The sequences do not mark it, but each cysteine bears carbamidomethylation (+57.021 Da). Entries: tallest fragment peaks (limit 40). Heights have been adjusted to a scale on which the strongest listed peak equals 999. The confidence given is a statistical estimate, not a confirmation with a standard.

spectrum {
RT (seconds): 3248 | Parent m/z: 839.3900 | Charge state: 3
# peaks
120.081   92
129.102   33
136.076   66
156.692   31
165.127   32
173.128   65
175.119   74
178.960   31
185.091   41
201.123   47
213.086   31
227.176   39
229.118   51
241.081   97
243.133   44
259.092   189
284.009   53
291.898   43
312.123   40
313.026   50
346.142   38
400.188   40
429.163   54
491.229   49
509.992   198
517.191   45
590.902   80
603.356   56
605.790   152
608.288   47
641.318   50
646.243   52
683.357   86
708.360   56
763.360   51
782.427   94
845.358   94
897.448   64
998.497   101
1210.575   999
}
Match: QEEFESIEEALPDTDVLYMTR with an M+1 precursor
Reliability: 0.75
Other contenders: Q(+0.98)EEFESIEEALPDTDVLYMTR 0.15
Ions assigned for the leading candidate:
175.119,y1
683.357,y5
782.427,y6
897.448,y7
998.497,y8
1210.575,y10
605.790,y10++
241.081,b2-NH3
517.191,b4-NH3
845.358,b7-H2O
173.128,int SI-CO
185.091,int PD-CO
201.123,int SI
213.086,int PD
243.133,int IE
259.092,int EE
429.163,int PDTD
120.081,imm. F
136.076,imm. Y

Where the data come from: Taxonomy: Homo sapiens. Digestion was done with trypsin. The peptide ions were fragmented by HCD.